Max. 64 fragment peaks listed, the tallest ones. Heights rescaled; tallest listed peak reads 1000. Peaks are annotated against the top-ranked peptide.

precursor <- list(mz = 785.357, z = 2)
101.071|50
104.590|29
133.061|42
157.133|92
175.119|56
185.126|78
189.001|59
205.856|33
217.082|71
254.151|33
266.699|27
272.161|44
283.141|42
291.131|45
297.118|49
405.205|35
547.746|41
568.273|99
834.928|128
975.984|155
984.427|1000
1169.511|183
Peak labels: y(1) +R (175.119) | y(3) +TE (405.205) | y(4) +Y (568.273) | y(8) (984.427) | y(10) +GQ (1169.511) | b(2) +AL (185.126) | b(3) +S (272.161) | y(9)-H2O^2+ (547.746) | b(3)-H2O (254.151) | a(2) (157.133) | int SE (217.082) | int GQP (283.141) | immonium Q (101.071)
Call: ALSEGQPC[Methylthio]GIYTER (firm)
PTMs: methylthio (MMTS) blocking on C8 | Backbone bonds with an ion: 7 of 13 | Protein's organism: Homo sapiens

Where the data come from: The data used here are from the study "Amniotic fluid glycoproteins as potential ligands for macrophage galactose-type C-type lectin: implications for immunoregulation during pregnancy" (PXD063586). organism=Homo sapiens. The sample: material: amniotic fluid. Protein digestion was performed with trypsin. Acquired on Orbitrap Exploris 480.